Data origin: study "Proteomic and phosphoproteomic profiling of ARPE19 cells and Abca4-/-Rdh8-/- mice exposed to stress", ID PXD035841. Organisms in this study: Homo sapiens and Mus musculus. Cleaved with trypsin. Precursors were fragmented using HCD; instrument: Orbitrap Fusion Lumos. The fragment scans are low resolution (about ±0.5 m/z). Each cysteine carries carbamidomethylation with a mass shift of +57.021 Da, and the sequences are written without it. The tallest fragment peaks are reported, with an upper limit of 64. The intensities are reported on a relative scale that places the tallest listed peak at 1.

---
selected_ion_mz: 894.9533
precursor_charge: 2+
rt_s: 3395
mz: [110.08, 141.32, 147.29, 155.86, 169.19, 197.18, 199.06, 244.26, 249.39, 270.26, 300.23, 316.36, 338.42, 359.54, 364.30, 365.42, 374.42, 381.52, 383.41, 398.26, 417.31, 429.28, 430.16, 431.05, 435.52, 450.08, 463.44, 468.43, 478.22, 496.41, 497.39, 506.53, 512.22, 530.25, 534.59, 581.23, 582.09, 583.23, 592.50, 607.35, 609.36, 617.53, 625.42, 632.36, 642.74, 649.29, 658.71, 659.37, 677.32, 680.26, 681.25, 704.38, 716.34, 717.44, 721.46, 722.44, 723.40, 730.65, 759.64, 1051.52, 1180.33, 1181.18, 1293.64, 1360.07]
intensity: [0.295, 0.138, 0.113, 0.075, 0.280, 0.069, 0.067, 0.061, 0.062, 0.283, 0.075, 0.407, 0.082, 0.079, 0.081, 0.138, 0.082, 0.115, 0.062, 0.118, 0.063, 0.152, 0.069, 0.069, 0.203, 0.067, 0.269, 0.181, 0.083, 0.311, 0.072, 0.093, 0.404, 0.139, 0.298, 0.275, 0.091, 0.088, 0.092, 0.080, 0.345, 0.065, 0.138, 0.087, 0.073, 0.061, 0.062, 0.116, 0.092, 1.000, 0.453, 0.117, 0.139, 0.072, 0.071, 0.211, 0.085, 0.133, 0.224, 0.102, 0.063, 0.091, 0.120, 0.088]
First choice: DGVSHLIQSGGLGGLQHN (99%)
Mods: none; Chemical formula: C75H121N25O26; Theoretical neutral mass: 1787.8915 Da; Precursor mass error: +0.3 ppm; Matched intensity: 31%; Bond coverage: 8 of 17; Residues the ladder does not order: D1-V3, S4-H5, Q8-G11, G13-L15, H17-N18
Ions assigned:
110.08 → immonium H
244.26 → a3
270.26 → y2
398.26 → y3
478.22 → b5-H2O
496.41 → b5
497.39 → b5 isotope
534.59 → y11^2+
607.35 → y6-H2O
609.36 → b6
625.42 → y6
704.38 → b7-H2O
721.46 → y7-NH3
722.44 → b7
723.40 → b7 isotope
759.64 → y15^2+
1051.52 → b11
1293.64 → y13